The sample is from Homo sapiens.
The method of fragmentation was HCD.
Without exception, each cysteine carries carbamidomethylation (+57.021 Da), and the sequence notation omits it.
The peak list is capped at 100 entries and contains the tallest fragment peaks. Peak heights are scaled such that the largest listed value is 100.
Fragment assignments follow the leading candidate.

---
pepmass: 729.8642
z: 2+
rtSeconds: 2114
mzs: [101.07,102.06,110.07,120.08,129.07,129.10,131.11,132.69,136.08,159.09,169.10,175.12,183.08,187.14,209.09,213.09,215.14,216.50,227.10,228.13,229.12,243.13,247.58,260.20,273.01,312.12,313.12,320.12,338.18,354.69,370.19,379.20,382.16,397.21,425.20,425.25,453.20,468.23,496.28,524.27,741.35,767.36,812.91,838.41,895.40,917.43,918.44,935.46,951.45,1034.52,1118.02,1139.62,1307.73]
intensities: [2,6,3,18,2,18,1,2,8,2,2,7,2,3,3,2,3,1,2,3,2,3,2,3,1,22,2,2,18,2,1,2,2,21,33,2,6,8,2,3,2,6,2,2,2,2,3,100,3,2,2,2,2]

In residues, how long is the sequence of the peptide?
Residue count: 13.

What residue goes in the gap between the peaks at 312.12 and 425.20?
The gap equals 113.08 and corresponds to leucine or isoleucine (L/I), which has a residue mass of 113.08.

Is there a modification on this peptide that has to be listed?
Yes. To report: cyclisation to pyroglutamate on the N-terminus.

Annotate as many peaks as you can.
101.07,immonium Q
102.06,immonium E
136.08,immonium Y
169.10,internal-PA
175.12,y1
183.08,b2
215.14,internal-EL-CO
243.13,internal-EL
312.12,b3
338.18,y2
397.21,a4
425.20,b4
468.23,y8++
496.28,a5
524.27,b5
767.36,y6
838.41,y7
935.46,y8
1034.52,y9

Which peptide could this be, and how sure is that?
(pyro)-QAELVPATVNDYR 99%

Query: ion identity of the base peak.
Ion: y8. m/z: 935.46. Corresponds to the last 8 residues (PATVNDYR), charge 1+.

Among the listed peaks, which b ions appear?
b2, b3, b4 and b5.

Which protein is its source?
Small subunit processome component 20 homolog (UTP20, O75691), residues 681 to 693.